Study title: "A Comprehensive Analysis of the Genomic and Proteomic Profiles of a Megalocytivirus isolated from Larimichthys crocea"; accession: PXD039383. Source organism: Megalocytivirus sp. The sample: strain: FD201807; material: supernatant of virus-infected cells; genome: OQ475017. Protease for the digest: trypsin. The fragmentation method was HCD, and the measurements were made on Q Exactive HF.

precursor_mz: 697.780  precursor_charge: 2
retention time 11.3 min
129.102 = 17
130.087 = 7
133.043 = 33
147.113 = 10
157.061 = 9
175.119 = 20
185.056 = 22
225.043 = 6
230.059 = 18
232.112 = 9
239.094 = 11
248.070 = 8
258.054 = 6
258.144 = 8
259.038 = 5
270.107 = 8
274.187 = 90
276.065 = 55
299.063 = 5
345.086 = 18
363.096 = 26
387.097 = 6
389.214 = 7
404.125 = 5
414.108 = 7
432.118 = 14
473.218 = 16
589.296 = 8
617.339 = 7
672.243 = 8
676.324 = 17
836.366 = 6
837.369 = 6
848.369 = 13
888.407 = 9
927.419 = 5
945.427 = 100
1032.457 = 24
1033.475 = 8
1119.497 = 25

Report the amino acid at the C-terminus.
Arginine [R].

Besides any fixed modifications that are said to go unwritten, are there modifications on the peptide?
Yes, it is modified: carbamidomethylation on C1 and carbamidomethylation on D6.

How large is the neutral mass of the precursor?
Neutral mass = 2 × (m/z − 1.00728) = 1393.545 Da.

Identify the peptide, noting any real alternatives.
C(cam)DSSPD(cam)SAEDVR, highly likely, 90%

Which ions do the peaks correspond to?
133.04 [a1], 175.12 [y1], 248.07 [a2], 258.05 [b2-H2O], 270.11 [int PD(cam)], 274.19 [y2], 276.07 [b2], 345.09 [b3-H2O], 363.10 [b3], 389.21 [y3], 432.12 [b4-H2O], 473.22 [y8^2+], 589.30 [y5], 672.24 [int PD(cam)SAED], 676.32 [y6], 848.37 [y7], 927.42 [y8-H2O], 945.43 [y8], 1032.46 [y9], 1119.50 [y10]

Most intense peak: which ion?
m/z 945.427 is due to y8, that is, the last 8 residues (PDSAEDVR), charge 1+.